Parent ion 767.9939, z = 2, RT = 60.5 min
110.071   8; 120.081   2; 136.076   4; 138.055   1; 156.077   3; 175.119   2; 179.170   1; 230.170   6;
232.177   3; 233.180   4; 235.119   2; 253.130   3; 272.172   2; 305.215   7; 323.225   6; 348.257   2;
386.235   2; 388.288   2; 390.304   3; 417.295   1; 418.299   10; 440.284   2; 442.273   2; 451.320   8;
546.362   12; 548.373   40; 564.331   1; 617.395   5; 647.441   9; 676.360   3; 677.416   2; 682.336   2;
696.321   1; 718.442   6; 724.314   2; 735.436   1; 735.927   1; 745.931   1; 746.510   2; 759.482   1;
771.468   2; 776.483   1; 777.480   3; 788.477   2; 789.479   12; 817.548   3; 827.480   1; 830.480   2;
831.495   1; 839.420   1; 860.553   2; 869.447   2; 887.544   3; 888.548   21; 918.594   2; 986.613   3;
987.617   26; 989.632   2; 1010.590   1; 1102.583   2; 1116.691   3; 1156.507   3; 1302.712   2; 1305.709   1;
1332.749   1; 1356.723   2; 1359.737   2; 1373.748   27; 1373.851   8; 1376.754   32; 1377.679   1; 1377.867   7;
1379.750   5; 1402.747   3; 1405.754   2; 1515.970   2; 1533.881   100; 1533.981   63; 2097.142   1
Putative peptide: (+304.21)-LQATAVVPK(+304.21) (0.99)
Modifications: a TMTpro tag on the N-terminus and a TMTpro tag on K9
Formula: C58[13C]14H125N13[15N]4O18
Share of listed intensity explained: 33%
Cleavages seen: 8 of 8
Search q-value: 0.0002
Protein match: Amyloid beta precursor protein binding family B member 1 (Apbb1, P46933)
Position in protein: 40-48
Observed mass: 1533.973 Da
Order not shown by the fragments: none
Marked peaks: whole tag = 305.215, a1 = 390.304, b1 = 418.299, y1 = 451.320, b2 = 546.362, y2 = 548.373, b3 = 617.395, y3 = 647.441, b4 = 718.442, y4 = 746.510, prec-NH3++ = 759.482, b5-H2O = 771.468, b5 = 789.479, y5 = 817.548, a6 = 860.553, b6 = 888.548, y6 = 918.594, b7 = 987.617, y7 = 989.632

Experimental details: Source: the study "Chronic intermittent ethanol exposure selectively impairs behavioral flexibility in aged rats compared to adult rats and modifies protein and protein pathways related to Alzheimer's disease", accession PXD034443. The sample under study is from Rattus norvegicus. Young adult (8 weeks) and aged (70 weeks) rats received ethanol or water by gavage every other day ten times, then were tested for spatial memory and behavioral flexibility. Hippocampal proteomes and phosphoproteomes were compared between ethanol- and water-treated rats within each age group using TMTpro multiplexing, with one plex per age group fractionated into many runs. Experimental condition: material: hippocampus; time: aged (70 weeks old at start); tmt mix: ethanol gavage and water gavage rats; fraction: 14. The proteins underwent trypsin digestion. What were the spectra measured on? Q Exactive HF.